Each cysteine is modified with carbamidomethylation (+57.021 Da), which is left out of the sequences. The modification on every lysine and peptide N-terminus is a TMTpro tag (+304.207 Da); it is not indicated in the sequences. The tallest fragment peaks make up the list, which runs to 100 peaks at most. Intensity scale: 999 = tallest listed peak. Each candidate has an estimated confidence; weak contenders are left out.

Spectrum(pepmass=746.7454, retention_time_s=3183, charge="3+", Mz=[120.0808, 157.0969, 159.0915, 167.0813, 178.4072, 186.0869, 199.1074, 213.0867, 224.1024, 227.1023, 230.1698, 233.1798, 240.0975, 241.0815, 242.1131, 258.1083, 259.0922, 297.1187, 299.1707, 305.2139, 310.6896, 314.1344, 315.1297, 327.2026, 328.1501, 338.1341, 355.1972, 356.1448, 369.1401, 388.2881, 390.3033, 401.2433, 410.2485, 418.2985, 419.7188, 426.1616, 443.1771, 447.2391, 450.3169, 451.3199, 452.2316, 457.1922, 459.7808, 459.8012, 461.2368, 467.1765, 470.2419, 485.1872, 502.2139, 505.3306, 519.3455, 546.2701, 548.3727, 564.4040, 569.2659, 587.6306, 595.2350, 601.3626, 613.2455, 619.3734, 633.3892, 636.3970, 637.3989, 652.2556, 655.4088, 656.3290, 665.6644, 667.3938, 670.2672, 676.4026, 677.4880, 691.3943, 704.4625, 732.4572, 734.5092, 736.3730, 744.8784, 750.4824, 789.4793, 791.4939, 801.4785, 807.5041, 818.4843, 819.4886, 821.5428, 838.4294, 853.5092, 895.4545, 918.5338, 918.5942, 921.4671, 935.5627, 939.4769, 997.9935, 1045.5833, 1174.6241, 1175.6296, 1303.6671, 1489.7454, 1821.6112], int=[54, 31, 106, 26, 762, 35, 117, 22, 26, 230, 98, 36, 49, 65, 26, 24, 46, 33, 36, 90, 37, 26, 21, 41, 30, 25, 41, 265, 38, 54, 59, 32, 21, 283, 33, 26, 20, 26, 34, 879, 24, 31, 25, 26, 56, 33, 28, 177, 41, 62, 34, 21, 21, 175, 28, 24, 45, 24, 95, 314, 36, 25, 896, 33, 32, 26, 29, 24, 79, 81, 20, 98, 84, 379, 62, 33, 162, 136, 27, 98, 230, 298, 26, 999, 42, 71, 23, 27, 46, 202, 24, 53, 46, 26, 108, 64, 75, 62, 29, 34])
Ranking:
- ISNLSPEEEQGLWK [almost certain, 99%]
Molecular formula: C88[13C]14H162N20[15N]4O31; Calculated mass: 2237.2189 Da; Precursor mass error: -2.0 ppm; Matched intensity: 67%; Cleavages seen: 12 of 13; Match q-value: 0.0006; Protein match: Protein FAM76B (FAM76B, Q5HYJ3); Protein positions: 189-202; Precursor neutral mass: 2237.214 Da; Residues the ladder does not order: P6-E7
What each peak is: y1+ (451.32); y2+ (637.40); y3+ (750.48); y4+ (807.50); y5+ (935.56); b1+ (418.30); b2+ (505.33); b3+ (619.37); b4+ (732.46); b5+ (819.49); b7+ (1045.58); b8+ (1174.62); b9+ (1303.67); y2-NH3++ (310.69); y5-NH3+ (918.53); y7-H2O+ (1175.63); y10-NH3+ (1489.75); b3-H2O+ (601.36); b5-H2O+ (801.48); a1+ (390.30); a4+ (704.46); a5+ (791.49); internal QG (186.09); internal PE-CO (199.11); internal PE (227.10); internal EQ-H2O (240.10); internal EE-H2O (241.08); internal EQ (258.11); internal EE (259.09); internal EQG-H2O (297.12); internal QGL (299.17); internal SPE (314.13); internal EQG (315.13); internal PEE-H2O (338.13); internal PEE (356.14); internal SPEE (443.18); internal PEEE (485.19); internal PEEEQ (613.25); internal PEEEQG (670.27); imm W (159.09); cleaved tag (305.21)

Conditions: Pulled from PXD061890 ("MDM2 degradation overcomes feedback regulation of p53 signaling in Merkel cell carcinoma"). The sample was sourced from Homo sapiens. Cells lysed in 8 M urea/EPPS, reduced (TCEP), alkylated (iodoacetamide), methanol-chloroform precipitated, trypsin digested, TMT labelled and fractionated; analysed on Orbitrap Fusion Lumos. The proteins had been digested by trypsin. Acquisition details: instrument Orbitrap Fusion Lumos, fragmentation HCD.